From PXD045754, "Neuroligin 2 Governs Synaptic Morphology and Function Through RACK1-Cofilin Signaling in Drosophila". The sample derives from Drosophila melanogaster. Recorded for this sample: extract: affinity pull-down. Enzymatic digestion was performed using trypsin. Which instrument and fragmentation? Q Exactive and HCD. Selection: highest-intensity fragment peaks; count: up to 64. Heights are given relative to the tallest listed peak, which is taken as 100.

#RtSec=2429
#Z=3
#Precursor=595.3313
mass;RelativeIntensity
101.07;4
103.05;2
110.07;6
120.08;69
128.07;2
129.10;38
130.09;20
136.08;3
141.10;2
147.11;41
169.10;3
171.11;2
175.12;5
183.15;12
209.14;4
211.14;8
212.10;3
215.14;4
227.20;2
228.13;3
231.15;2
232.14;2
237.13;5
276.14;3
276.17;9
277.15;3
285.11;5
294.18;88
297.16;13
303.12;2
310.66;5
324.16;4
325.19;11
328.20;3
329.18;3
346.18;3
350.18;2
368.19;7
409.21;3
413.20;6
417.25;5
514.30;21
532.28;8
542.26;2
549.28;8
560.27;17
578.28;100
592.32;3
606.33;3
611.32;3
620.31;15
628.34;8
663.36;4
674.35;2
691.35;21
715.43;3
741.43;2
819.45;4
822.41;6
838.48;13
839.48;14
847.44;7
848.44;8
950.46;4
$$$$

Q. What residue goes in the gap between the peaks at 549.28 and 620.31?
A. Observed difference: 71.03. Matching residue: alanine (A). Residue mass: 71.04.

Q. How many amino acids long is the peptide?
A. Residues: 19.

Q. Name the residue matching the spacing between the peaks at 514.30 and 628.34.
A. Gap of 114.04 observed, consistent with residue mass 114.04 for asparagine (N).

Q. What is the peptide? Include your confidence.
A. HVSPAGAAVGVPLNPAQAK
Match confidence: 99%

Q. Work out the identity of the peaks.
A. 101.07 (immonium Q), 110.07 (immonium H), 129.10 (y1-H2O), 130.09 (y1-NH3), 147.11 (y1), 209.14 (a2), 228.13 (int. AVG), 237.13 (b2), 297.16 (int. PAQ), 310.66 (b7^2), 324.16 (b3), 325.19 (int. PLN), 328.20 (y3-H2O), 329.18 (y3-NH3), 346.18 (b8^2), 368.19 (int. PAQA), 417.25 (y4), 514.30 (y5), 549.28 (b6), 592.32 (a7), 611.32 (y6-NH3), 620.31 (b7), 628.34 (y6), 663.36 (a8), 691.35 (b8), 741.43 (y7), 819.45 (a10), 838.48 (y8), 847.44 (b10), 848.44 (b10 M+1)

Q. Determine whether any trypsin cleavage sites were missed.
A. No site was missed.

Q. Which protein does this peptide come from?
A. Bifunctional purine biosynthesis protein ATIC (BEST:GH11240, Q9VC18), residues 265 to 283; number of other genes with the same peptide: 1.

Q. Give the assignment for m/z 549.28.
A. m/z 549.28 is b6: the first 6 residues (HVSPAG), charge 1+.